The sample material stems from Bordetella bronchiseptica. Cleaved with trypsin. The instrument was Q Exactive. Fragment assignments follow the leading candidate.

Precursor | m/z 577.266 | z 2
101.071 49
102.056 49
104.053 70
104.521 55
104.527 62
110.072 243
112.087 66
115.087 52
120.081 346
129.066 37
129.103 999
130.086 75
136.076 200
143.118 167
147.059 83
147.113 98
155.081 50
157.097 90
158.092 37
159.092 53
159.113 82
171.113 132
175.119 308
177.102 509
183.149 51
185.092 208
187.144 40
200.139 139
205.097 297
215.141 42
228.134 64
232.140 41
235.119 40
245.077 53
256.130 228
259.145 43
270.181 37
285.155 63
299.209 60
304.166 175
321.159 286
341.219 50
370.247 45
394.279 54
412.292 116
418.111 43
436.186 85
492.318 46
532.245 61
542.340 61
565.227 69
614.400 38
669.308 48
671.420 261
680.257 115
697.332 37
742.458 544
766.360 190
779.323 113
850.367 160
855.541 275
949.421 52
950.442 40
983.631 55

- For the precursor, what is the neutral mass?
  With 1.00728 as the proton mass, (m/z − 1.00728) × 2 = 1152.517 Da.

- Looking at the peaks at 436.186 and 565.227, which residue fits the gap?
  Gap: 129.041 | Match: glutamate (E) | Residue mass: 129.043

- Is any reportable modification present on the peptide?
  Yes. Modification(s): propionamide on C9.

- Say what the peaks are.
  147.11: y1 +K
321.16: y2 +C[Propionamide]
436.19: y3 +D
565.23: y4 +E
680.26: y5 +D
779.32: y6 +V
850.37: y7 +A
949.42: y8 +V
205.10: b2 +GF
304.17: b3 +V
129.10: y1-H2O
130.09: y1-NH3
177.10: a2
270.18: int. VAV
102.06: immonium E
120.08: immonium F

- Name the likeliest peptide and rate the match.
    GFVAVDEDC[Propionamide]K 90%

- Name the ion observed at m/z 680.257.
  The peak at m/z 680.257 comes from y5, that is, the last 5 residues (DEDCK), charge 1+.

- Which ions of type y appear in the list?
  y1, y2, y3, y4, y5, y6, y7 and y8.

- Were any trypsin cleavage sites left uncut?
  There are none.